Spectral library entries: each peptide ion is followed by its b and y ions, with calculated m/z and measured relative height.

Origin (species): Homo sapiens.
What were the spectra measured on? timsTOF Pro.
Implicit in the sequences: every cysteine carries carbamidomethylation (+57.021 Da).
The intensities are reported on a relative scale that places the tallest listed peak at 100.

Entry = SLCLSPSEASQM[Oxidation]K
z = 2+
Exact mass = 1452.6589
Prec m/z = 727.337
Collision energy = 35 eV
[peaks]
{201.1234, 21}(b2)  {361.1540, 100}(b3)
{474.2381, 9}(b4)  {509.2388, 22}(y4)
{561.2701, 14}(b5)  {580.2759, 19}(y5)
{796.3505, 14}(y7)  {893.4033, 11}(y8)
{980.4354, 40}(y9)  {1093.5194, 4}(y10)
END

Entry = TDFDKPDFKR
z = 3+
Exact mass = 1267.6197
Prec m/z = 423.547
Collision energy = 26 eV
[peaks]
{303.2139, 23}(y2)  {331.6847, 32}(y5²⁺)
{395.7321, 23}(y6²⁺)  {450.2823, 41}(y3)
{453.2456, 38}(y7²⁺)  {526.7798, 43}(y8²⁺)
{565.3093, 31}(y4)  {662.3621, 100}(y5)
{790.4570, 18}(y6)  {905.4839, 39}(y7)
END

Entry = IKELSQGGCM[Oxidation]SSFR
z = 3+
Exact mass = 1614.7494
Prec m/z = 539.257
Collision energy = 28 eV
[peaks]
{242.1863, 71}(b2)  {322.1471, 36}(y5²⁺)
{322.1874, 46}(y2)  {371.2289, 30}(b3)
{378.7162, 54}(b7²⁺)  {402.1624, 42}(y6²⁺)
{409.2194, 39}(y3)  {484.3130, 41}(b4)
{496.2514, 64}(y4)  {566.7291, 23}(y10²⁺)
{571.3450, 30}(b5)  {643.2868, 100}(y5)
{699.4036, 18}(b6)  {751.8400, 28}(y13²⁺)
{756.4250, 25}(b7)  {803.3174, 13}(y6)
{813.4465, 41}(b8)  {860.3389, 22}(y7)
{917.3604, 61}(y8)  {973.4772, 32}(b9)
{1045.4189, 22}(y9)
END

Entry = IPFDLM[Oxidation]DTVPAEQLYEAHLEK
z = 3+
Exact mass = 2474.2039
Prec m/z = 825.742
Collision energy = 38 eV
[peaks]
{276.1554, 22}(y2)  {389.2395, 33}(y3)
{445.2243, 29}(y7²⁺)  {473.2395, 27}(b4)
{501.7664, 23}(y8²⁺)  {526.2984, 37}(y4)
{586.3235, 31}(b5)  {597.3355, 29}(y5)
{630.3170, 29}(y10²⁺)  {714.3619, 100}(y12²⁺)
{726.3781, 54}(y6)  {733.3589, 24}(b6)
{848.3859, 35}(b7)  {889.4414, 57}(y7)
{945.4511, 26}(y16²⁺)  {949.4335, 15}(b8)
{1001.9932, 33}(y17²⁺)  {1002.5255, 77}(y8)
{1048.5020, 74}(b9)  {1130.5841, 17}(y9)
{1216.5918, 12}(b11)  {1259.6266, 23}(y10)
{1330.6638, 15}(y11)  {1345.6344, 26}(b12)
{1427.7166, 16}(y12)  {1473.6930, 9}(b13)
END

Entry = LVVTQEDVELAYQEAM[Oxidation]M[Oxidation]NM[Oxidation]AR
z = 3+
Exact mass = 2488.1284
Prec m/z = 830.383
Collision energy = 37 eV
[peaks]
{213.1598, 80}(b2)  {246.1561, 55}(y2)
{312.2282, 58}(b3)  {393.1915, 59}(y3)
{401.1562, 100}(y6²⁺)  {413.2758, 65}(b4)
{501.1961, 75}(y8²⁺)  {507.2344, 78}(y4)
{565.2254, 29}(y9²⁺)  {646.7570, 78}(y10²⁺)
{654.2698, 59}(y5)  {670.3770, 55}(b6)
{682.2756, 49}(y11²⁺)  {738.8176, 63}(y12²⁺)
{785.4040, 66}(b7)  {801.3052, 65}(y6)
{872.3423, 76}(y7)  {884.4724, 59}(b8)
{974.9079, 25}(y16²⁺)  {1001.3849, 82}(y8)
{1013.5150, 49}(b9)  {1038.9371, 24}(y17²⁺)
{1126.5990, 45}(b10)  {1129.4435, 83}(y9)
{1138.9952, 62}(y19²⁺)  {1197.6361, 57}(b11)
{1292.5068, 27}(y10)  {1360.6995, 12}(b12)
{1363.5439, 22}(y11)  {1617.8007, 58}(b14)
END

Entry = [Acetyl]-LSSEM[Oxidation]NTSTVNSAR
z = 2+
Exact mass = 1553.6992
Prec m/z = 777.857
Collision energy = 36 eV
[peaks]
{243.1339, 75}(b2)  {246.1561, 12}(y2)
{333.1881, 72}(y3)  {447.2310, 85}(y4)
{459.2086, 49}(b4)  {546.2994, 59}(y5)
{606.2440, 45}(b5)  {647.3471, 67}(y6)
{720.2869, 22}(b6)  {734.3792, 24}(y7)
{821.3345, 22}(b7)  {835.4268, 100}(y8)
{949.4697, 55}(y9)  {1096.5051, 10}(y10)
{1225.5477, 82}(y11)  {1312.5797, 59}(y12)
END

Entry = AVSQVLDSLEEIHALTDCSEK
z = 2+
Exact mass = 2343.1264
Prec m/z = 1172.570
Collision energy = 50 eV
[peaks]
{386.2034, 100}(b4)  {485.2718, 78}(b5)
{523.2181, 61}(y4)  {598.3559, 44}(b6)
{638.2450, 84}(y5)  {713.3828, 51}(b7)
{739.2927, 60}(y6)  {800.4149, 32}(b8)
{852.3768, 57}(y7)  {913.4989, 30}(b9)
{923.4139, 63}(y8)  {1060.4728, 51}(y9)
{1171.5841, 33}(b11)  {1173.5569, 84}(y10)
{1302.5995, 15}(y11)  {1431.6421, 14}(y12)
END

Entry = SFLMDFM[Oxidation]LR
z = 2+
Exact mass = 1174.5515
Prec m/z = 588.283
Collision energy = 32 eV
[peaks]
{235.1077, 46}(b2)  {288.2030, 33}(y2)
{348.1918, 18}(b3)  {435.2384, 42}(y3)
{479.2323, 18}(b4)  {582.3068, 55}(y4)
{594.2592, 45}(b5)  {697.3338, 77}(y5)
{828.3743, 100}(y6)  {941.4583, 70}(y7)
END